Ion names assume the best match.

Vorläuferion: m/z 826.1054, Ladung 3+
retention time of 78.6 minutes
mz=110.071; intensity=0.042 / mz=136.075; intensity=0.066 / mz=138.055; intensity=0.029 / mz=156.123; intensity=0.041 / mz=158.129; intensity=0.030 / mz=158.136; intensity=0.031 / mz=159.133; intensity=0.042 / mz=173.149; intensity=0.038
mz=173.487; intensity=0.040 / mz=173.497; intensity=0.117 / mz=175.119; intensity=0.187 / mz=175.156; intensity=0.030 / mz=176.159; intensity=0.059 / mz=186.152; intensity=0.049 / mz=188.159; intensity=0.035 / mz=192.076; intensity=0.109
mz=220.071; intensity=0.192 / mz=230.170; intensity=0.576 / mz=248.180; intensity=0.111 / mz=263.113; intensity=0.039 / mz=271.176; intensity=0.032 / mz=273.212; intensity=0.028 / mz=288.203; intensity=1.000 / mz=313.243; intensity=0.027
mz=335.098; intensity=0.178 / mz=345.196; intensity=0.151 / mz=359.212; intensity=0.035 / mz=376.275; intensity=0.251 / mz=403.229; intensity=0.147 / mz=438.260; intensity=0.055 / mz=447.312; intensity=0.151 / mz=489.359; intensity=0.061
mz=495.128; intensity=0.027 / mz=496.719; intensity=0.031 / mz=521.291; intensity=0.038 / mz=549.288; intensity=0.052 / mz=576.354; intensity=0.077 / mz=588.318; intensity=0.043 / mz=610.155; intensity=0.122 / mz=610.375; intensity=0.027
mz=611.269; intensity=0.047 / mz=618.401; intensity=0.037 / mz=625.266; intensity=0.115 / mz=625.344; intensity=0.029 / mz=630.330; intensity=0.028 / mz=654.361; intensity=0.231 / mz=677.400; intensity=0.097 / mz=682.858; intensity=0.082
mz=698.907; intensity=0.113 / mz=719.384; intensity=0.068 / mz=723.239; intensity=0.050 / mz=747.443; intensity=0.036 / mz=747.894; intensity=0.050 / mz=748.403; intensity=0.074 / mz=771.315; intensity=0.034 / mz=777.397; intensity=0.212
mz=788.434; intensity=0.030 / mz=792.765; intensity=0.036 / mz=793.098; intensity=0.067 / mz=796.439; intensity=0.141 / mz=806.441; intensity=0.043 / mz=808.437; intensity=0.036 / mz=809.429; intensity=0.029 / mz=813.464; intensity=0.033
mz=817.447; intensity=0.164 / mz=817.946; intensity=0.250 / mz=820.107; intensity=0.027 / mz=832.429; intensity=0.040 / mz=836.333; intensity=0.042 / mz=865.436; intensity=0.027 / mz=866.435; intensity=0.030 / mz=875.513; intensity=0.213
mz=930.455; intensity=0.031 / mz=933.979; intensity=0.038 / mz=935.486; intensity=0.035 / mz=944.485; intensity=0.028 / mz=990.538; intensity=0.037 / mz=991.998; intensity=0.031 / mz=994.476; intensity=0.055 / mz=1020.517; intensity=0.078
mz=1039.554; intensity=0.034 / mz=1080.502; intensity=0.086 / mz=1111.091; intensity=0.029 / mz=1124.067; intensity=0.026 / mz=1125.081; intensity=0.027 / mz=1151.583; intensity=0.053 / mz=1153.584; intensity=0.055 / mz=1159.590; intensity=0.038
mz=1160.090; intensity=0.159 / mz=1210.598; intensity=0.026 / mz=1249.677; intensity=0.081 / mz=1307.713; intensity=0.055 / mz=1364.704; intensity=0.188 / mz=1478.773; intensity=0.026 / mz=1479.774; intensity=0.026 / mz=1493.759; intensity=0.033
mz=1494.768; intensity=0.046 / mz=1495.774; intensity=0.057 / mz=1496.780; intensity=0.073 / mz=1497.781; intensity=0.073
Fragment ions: 376.275 y1, 489.359 y2, 618.401 y3, 747.443 y4, 1039.554 y6, 698.907 y7^2, 1080.502 b6, 719.384 b7^2, 865.436 b9^2, 994.476 b11^2, 820.107 precursor-H2O^3, 136.075 immonium Y, 230.170 cleaved tag
Suggested sequence: [+229.1629]-YSQK[+100.0160]EDK[+229.1629]YEEEIK[+229.1629]
Estimated confidence: 30%

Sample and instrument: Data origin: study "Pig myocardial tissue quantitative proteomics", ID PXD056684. Derived from Sus scrofa domesticus. Sample details: strain: Large White; material: myocardial tissue. Enzyme: trypsin. Instrument: Orbitrap Fusion (fragmentation by HCD).